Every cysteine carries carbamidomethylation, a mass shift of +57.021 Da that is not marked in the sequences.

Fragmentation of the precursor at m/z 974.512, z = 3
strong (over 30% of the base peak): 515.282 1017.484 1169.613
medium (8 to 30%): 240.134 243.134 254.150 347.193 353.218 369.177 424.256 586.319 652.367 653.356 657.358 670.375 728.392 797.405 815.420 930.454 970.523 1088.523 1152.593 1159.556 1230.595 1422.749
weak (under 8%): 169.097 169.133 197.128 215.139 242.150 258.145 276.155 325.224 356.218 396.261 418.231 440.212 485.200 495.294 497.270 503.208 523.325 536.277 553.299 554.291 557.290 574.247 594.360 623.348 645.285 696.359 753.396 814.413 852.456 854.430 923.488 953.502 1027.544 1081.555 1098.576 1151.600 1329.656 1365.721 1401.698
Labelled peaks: 276.16 is y2 +EK, 347.19 is y3 +A, 418.23 is y4 +A, 515.28 is y5 +P, 258.15 is y5++, 586.32 is y6 +A, 657.36 is y7 +A, 728.39 is y8 +A, 815.42 is y9 +S, 930.45 is y10 +D, 1017.48 is y11 +S, 1088.52 is y12 +A, 1159.56 is y13 +A, 1230.60 is y14 +A, 1329.66 is y15 +V, 243.13 is b2 +EL, 356.22 is b3 +I, 670.38 is b6 +TNV, 970.52 is b10, 1027.54 is b11 +G, 1098.58 is b12 +A, 1169.61 is b13 +A, 1365.72 is b15 +PV, 1422.75 is b16 +G, 497.27 is y5-H2O, 553.30 is b5-H2O, 652.37 is b6-H2O, 653.36 is b6-NH3, 797.41 is b8-NH3, 854.43 is b9-NH3, 953.50 is b10-NH3, 1081.56 is b12-NH3, 1151.60 is b13-H2O, 1152.59 is b13-NH3, 215.14 is a2, 169.10 is int. AP, 169.13 is int. PV-CO, 197.13 is int. PV, 240.13 is int. AAP, 242.15 is int. AVA, 254.15 is int. PVG, 353.22 is int. PVGV, 369.18 is int. PAAE, 424.26 is int. PVGVA, 523.33 is int. PVGVAV
First choice: ELITNVGSGVGAAPVGVAVAAASDSAAAPAAEK
Conf.: secure
Runners-up: none close
Modifications: none; Calculated mass: 2920.5142 Da; Cleavages seen: 23 of 32; Protein match: Large ribosomal subunit protein P1 (g.14985, A0A1B6G0G4); Residues: 58-90

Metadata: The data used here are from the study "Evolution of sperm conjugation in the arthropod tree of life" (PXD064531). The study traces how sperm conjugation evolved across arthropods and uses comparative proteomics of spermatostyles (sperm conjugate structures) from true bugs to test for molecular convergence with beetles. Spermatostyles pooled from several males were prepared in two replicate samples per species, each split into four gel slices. The sample: organism: Cuerna striata; material: spermatostyles (pooled from several males); extract: SDS-PAGE gel slice, in-gel tryptic digest; fraction: gel slice 4. The digestion used trypsin. Mass spectrometer used: Orbitrap Fusion Lumos.